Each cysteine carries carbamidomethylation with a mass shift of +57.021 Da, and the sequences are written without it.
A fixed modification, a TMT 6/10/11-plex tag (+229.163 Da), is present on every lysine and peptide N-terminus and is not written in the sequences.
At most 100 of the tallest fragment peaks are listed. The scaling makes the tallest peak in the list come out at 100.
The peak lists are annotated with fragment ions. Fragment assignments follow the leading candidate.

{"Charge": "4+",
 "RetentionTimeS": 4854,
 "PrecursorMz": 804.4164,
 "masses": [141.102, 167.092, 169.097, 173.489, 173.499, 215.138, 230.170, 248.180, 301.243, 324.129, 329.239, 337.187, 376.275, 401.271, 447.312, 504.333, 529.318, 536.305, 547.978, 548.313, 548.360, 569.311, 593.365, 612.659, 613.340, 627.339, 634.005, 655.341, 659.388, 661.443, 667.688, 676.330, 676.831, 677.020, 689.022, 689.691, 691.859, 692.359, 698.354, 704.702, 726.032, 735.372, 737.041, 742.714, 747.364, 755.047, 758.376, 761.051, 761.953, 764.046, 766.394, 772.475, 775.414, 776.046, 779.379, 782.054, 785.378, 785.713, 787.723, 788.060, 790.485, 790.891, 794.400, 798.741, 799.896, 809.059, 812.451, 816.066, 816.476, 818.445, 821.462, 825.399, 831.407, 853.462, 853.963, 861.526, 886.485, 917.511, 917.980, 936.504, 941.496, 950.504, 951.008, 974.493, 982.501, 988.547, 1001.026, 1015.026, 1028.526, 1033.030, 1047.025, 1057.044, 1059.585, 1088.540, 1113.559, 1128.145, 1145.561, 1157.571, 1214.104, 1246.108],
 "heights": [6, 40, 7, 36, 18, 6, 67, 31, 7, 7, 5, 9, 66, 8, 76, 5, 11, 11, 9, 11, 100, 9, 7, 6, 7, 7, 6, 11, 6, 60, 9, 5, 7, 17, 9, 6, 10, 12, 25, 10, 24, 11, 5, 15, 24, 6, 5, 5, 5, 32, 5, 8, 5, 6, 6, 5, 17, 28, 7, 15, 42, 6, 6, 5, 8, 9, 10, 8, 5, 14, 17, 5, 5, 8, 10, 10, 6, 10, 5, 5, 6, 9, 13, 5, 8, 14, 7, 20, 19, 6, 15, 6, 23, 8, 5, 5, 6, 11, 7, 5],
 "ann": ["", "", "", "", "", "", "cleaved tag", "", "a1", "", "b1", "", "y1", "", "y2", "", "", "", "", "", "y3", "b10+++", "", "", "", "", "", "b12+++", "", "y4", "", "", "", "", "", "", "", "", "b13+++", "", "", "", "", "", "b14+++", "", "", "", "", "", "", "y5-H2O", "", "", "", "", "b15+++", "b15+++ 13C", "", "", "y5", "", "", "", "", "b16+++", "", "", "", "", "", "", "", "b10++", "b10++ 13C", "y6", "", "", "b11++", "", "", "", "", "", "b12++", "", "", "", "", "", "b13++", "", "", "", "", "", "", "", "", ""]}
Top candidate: VKEM[+15.9949]TERLEDEEEM[+15.9949]NAELTAK (high, 99%)
PTMs: oxidation on M4 and oxidation on M14 | Calculated monoisotopic mass: 3213.6353 Da | Precursor error: +0.4 ppm | Intensity explained: 44% | Bond coverage: 12 of 20 | Neutral mass: 3213.636 Da | Residues the ladder does not order: K2-D10

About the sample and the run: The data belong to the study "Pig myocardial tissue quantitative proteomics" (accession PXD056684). Sample source (organism): Sus scrofa domesticus. Recorded for this sample: strain: Large White; material: myocardial tissue. Peptides were generated by digestion with trypsin. Instrument used: Orbitrap Fusion. Fragmentation used: HCD.